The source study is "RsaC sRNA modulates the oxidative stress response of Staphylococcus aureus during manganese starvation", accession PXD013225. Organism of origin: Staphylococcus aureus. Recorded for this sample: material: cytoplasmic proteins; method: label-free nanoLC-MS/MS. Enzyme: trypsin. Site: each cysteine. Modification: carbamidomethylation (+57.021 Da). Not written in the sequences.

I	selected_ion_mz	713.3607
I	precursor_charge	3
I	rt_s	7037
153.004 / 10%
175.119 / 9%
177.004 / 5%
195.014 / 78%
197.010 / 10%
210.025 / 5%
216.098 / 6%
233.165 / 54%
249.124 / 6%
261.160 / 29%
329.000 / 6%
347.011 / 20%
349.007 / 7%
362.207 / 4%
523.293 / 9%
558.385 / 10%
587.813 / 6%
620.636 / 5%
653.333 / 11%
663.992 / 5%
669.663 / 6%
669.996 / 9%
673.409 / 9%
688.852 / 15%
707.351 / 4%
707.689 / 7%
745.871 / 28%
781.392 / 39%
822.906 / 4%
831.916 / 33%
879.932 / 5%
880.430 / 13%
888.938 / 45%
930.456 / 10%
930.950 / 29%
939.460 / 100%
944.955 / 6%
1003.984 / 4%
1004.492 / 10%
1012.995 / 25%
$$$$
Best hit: IFTNTANAMEGVTDDVKRR 0.99
Elemental formula: C89H148N28O31S; Calculated mass: 2137.0586 Da; Intensity explained: 75%; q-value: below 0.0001; Precursor neutral mass: 2137.060 Da; Order not fixed by the main ion series: G11-D14, V16-R18
Fragment annotation:
| m/z | ion |
|---|---|
| 939.460 | y17^2+ |
| 233.165 | a2 |
| 888.938 | y16^2+ |
| 781.392 | y14^2+ |
| 831.916 | y15^2+ |
| 261.160 | b2 |
| 930.950 | y17-NH3^2+ |
| 745.871 | y13^2+ |
| 1012.995 | y18^2+ |
| 688.852 | y12^2+ |
| 880.430 | y16-NH3^2+ |
| 653.333 | y11^2+ |
| 1004.492 | y18-H2O^2+ M+1 |
| 558.385 | y4 |
| 930.456 | y17-H2O^2+ |
| 523.293 | y9^2+ |
| 673.409 | y5 |
| 175.119 | y1 |
| 707.689 | precursor-NH3^3+ |
| 587.813 | y10^2+ |
| 249.124 | int(FT) |
| 216.098 | int(TN) |
| 879.932 | y16-H2O^2+ |
| 822.906 | y15-H2O^2+ |
| 707.351 | precursor-H2O^3+ |
| 1003.984 | y18-H2O^2+ |
| 362.207 | b3 |